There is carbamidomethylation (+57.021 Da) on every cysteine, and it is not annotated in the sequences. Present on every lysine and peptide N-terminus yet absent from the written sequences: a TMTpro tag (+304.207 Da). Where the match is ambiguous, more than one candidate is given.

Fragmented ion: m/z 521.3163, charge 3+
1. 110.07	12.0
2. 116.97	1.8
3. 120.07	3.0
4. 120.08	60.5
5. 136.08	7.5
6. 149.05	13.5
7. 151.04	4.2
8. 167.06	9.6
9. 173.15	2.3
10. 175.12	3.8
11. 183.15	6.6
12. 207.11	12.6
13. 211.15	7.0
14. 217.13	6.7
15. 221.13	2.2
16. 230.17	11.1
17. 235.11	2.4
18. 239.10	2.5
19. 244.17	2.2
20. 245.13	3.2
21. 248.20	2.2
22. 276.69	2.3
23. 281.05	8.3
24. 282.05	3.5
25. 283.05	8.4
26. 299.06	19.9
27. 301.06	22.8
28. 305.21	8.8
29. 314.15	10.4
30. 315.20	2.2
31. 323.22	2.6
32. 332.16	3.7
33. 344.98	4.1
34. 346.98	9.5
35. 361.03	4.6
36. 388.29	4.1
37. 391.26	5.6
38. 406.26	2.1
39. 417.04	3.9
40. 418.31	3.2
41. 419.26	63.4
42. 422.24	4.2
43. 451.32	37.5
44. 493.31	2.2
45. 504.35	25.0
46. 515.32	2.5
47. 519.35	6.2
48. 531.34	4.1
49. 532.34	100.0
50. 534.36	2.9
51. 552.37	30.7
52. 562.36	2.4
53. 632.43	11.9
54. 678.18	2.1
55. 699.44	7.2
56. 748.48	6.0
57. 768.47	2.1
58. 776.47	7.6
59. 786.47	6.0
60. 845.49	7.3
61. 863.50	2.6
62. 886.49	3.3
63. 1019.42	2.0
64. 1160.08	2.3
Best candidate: NLPFSFTK (confidence 99%)
Modified residues: only the fixed ones
Chemical formula: C62[13C]14H118N12[15N]4O18
Monoisotopic mass: 1560.9161 Da
Mass error: +7.0 ppm
Backbone bonds with an ion: 6 of 7
Observed mass: 1560.927 Da
Order taken from the database: P3-F4
Peak labels: 120.08 immonium F; 183.15 int(LP-28); 207.11 int(FS-28); 211.15 int(LP); 217.13 int(PF-28); 235.11 int(FS); 245.13 int(PF); 276.69 y2(2+); 305.21 whole tag; 314.15 int(PFS-18); 332.16 int(PFS); 391.26 a1; 419.26 b1; 451.32 y1; 504.35 a2; 515.32 b2-17; 532.34 b2; 534.36 y2-18; 552.37 y2; 699.44 y3; 748.48 a4; 768.47 y4-18; 776.47 b4; 786.47 y4; 845.49 b5-18; 863.50 b5

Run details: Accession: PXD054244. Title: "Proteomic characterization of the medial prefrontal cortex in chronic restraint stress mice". Sample species: Mus musculus. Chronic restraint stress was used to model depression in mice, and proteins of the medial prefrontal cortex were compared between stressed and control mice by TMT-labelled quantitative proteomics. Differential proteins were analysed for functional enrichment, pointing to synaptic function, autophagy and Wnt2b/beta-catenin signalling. Sample details: material: medial prefrontal cortex. Enzyme used for proteolysis: trypsin. The spectra were recorded on Orbitrap Fusion Lumos.